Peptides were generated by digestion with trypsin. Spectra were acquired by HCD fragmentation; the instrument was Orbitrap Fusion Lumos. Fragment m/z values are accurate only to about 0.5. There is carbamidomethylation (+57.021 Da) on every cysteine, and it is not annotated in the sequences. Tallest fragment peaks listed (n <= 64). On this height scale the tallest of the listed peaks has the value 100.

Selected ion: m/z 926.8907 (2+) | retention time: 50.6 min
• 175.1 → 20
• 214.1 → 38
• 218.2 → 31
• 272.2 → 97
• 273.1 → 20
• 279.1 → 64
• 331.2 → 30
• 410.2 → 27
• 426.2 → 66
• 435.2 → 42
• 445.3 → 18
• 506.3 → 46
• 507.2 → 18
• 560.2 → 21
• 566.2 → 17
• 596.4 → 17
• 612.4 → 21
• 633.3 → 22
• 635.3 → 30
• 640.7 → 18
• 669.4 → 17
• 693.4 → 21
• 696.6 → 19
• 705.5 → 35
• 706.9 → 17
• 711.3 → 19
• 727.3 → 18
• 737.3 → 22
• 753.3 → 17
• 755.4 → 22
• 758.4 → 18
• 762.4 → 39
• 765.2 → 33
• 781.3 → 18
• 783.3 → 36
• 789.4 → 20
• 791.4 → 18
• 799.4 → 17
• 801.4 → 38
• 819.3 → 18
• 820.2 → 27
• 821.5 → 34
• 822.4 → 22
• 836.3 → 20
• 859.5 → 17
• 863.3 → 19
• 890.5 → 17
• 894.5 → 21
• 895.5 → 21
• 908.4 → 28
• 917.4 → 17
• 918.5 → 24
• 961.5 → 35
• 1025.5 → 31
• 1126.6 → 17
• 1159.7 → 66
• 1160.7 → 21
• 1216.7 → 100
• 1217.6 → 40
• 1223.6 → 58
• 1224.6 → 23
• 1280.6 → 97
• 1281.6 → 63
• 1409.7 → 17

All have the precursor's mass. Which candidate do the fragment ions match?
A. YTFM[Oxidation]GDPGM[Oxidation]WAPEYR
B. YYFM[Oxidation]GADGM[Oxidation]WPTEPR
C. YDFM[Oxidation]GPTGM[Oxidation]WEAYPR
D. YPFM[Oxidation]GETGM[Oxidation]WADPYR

The answer is YDFM[Oxidation]GPTGM[Oxidation]WEAYPR, option C.

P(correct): 99%
Peak identities:
ion	m/z
y11	1280.6
y2	272.2
b3	426.2
b2	279.1
y11 iso1	1281.6
y10	1223.6
y4	506.3
y3	435.2
y6	821.5
y8	1025.5
y5	635.3
y10 iso1	1224.6
y6 iso1	822.4
y10 2+ or b5-H2O	612.4
y1	175.1
b6	727.3
y4 iso1	507.2
y12-H2O	1409.7
y9	1126.6